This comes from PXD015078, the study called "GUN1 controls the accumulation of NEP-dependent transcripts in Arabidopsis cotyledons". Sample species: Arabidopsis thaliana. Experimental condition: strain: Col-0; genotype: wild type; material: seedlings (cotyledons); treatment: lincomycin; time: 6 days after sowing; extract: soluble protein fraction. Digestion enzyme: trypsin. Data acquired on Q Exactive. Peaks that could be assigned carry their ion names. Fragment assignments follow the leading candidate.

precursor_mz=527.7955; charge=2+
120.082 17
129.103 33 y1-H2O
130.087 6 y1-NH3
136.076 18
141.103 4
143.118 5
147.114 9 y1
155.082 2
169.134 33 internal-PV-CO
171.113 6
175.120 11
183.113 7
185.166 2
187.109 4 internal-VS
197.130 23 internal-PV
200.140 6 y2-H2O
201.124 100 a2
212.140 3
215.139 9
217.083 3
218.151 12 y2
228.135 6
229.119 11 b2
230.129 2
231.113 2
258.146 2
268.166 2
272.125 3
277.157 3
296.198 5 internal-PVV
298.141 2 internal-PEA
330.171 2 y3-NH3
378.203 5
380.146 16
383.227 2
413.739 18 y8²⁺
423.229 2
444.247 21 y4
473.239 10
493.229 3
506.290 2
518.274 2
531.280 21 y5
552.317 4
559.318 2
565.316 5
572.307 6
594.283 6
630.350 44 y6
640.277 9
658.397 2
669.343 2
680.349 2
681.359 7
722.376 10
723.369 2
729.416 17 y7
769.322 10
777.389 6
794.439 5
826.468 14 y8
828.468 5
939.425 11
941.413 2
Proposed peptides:
  DLPVVSPEAK, 99%
Modified residues: none
Elemental formula: C47H79N11O16
Calculated mass: 1053.5706 Da
Precursor mass error: +5.5 ppm
Share of listed intensity explained: 61%
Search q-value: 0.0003
Measured neutral mass: 1053.576 Da
Residues whose order the peaks leave open: D1-L2, P7-E8